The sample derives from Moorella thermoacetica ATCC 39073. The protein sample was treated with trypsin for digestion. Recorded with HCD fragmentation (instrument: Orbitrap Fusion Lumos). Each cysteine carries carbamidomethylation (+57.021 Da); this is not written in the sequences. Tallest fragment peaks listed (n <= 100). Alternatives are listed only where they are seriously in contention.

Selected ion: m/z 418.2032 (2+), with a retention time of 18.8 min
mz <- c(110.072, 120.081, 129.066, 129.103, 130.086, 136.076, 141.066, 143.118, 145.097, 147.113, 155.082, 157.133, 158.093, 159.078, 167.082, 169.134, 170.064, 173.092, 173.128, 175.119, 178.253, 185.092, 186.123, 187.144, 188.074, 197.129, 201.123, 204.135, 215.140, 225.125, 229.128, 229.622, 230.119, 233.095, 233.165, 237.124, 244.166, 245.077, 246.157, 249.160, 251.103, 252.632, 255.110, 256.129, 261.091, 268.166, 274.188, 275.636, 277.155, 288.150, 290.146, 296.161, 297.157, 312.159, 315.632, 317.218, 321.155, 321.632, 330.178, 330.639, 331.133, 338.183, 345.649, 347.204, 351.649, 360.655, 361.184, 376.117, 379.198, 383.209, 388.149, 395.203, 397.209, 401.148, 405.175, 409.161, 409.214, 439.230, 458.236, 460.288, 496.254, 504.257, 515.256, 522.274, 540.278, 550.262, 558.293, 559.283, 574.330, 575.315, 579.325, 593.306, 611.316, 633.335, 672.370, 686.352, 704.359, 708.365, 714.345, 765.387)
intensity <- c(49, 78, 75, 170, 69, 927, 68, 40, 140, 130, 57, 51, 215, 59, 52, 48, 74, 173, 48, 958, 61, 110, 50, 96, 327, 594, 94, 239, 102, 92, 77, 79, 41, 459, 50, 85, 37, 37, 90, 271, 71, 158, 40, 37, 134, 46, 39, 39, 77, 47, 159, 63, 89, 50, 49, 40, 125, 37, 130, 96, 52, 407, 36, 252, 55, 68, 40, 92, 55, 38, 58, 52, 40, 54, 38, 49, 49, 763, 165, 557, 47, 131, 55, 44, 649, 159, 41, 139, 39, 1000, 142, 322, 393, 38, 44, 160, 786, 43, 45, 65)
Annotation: y5 (575.32) | y1 (175.12) | y6 (704.36) | y4 (460.29) | a2 (233.10) | y3 (347.20) | y1-NH3 (158.09) | y6-H2O (686.35) | b2 (261.09) | y3-NH3 (330.18) | b3 (376.12) | y2 (246.16) | y2-NH3 (229.13) | y5-NH3 (558.29)
Peptide call: MEDITAR [99%]
Theoretical neutral mass: 834.3906 Da | Matched intensity: 32% | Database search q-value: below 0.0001 | Observed mass: 834.392 Da | Residues whose order the peaks leave open: none
Probable second peptide in the scan: YLTPADR/2 at m/z 418.22, with b2 (277.16) | y2 (290.15) | y3 (361.18) | y4 (458.24) | y5 (559.28) | y6 (672.37)